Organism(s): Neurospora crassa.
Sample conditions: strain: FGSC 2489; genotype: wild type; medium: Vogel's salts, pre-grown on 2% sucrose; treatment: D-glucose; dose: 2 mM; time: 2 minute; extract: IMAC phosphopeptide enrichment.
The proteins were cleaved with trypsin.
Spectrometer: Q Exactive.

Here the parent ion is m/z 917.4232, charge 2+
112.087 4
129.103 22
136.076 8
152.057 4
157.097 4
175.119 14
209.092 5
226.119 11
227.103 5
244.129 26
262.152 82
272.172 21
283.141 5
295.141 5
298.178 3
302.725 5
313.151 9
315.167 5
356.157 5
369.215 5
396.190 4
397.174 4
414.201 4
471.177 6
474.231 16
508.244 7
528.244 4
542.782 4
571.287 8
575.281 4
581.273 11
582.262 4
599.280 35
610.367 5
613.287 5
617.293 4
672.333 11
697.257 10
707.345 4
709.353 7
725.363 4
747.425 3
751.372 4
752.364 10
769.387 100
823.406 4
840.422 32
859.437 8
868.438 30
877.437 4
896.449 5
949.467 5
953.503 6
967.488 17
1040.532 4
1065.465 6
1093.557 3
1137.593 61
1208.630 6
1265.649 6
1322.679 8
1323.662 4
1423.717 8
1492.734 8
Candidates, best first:
1. KDS(+79.97)TGGAPSIAPPTPDSR (confidence 0.95)
PTMs: phosphorylation on S3 | Molecular formula: C73H121N22O31P | Calculated mass: 1832.8306 Da | Error: +0.7 ppm | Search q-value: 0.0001 | Protein match: Calcium-transporting ATPase (nca-2, Q1K6I5) | Residues: 1326-1343 | Precursor neutral mass: 1832.832 Da | Order not fixed by the main ion series: K1-D2, P15-D16
Identified fragments: 769.387 (y7), 262.152 (y2), 1137.593 (y11), 599.280 (b7-H3PO4), 840.422 (y8), 868.438 (precursor-H3PO4++), 244.129 (b2), 967.488 (b11-H3PO4), 474.231 (y4), 175.119 (y1), 226.119 (b2-H2O), 672.333 (y6), 697.257 (b7), 752.364 (y7-NH3), 313.151 (b3-H3PO4), 1322.679 (y14), 1423.717 (y15), 1492.734 (y16-H3PO4), 508.244 (int(PPTPD)), 953.503 (y9), 1208.630 (y12), 1265.649 (y13), 1065.465 (b11), 283.141 (int(GGAP)), 896.449 (b10-H3PO4), 227.103 (b2-NH3), 369.215 (int(APSI)), 414.201 (b4-H3PO4), 751.372 (y7-H2O), 112.087 (immonium R-NH3), 528.244 (b6-H3PO4), 1040.532 (y10), 823.406 (y8-NH3), 575.281 (y5), 298.178 (int(PSI))